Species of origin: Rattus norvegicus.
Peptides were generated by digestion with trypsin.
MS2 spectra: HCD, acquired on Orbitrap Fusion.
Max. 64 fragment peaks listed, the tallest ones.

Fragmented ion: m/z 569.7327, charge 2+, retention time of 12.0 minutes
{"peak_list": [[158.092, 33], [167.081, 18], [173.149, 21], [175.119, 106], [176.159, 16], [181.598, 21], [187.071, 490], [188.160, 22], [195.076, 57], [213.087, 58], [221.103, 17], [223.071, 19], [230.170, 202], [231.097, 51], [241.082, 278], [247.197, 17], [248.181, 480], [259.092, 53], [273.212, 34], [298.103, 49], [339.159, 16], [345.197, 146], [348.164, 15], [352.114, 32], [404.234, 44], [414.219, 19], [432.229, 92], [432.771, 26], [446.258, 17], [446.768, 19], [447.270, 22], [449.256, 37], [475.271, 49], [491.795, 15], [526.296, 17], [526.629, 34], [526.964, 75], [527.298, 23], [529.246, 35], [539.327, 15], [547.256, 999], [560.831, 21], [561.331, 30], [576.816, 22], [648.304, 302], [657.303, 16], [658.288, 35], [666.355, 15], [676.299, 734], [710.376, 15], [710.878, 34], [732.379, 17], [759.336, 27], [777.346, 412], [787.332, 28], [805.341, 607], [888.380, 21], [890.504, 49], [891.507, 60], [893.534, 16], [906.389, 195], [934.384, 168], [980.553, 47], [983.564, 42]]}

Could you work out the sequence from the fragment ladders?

The precursor sits at m/z 569.7327 with charge 2+, so the neutral mass is 1137.451 Da.

b series, reading in from the N-terminus, initial value a proton (1.007):
b1 345.197: +344.190 = D with the terminal +229.16
b2 432.229: +87.032 = S
b3 547.256: +115.027 = D
b4 676.299: +129.043 = E
b5 805.341: +129.042 = E
b6 934.384: +129.043 = E
From the final b ion to the whole peptide (MH+ minus water): 186.06 = a gap that may be W, or A + D, or E + G (this step gives no order)

From these steps alone: [TMT6plex]-DSDEEE<186.06>.

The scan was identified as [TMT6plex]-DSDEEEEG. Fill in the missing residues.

186.06: EG, 186.064 by calculation
The whole peptide comes to 1137.451 Da, against 1137.451 measured.

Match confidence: firm, 98%
Peak assignments: 345.197 [b1], 432.229 [b2], 547.256 [b3], 676.299 [b4], 805.341 [b5], 934.384 [b6], 187.071 [y2-18], 414.219 [b2-18], 529.246 [b3-18], 658.288 [b4-18], 787.332 [b5-18], 404.234 [a2], 648.304 [a4], 777.346 [a5], 906.389 [a6], 231.097 [int(EE-28)], 241.082 [int(EE-18)], 259.092 [int(EE)], 230.170 [tag ion]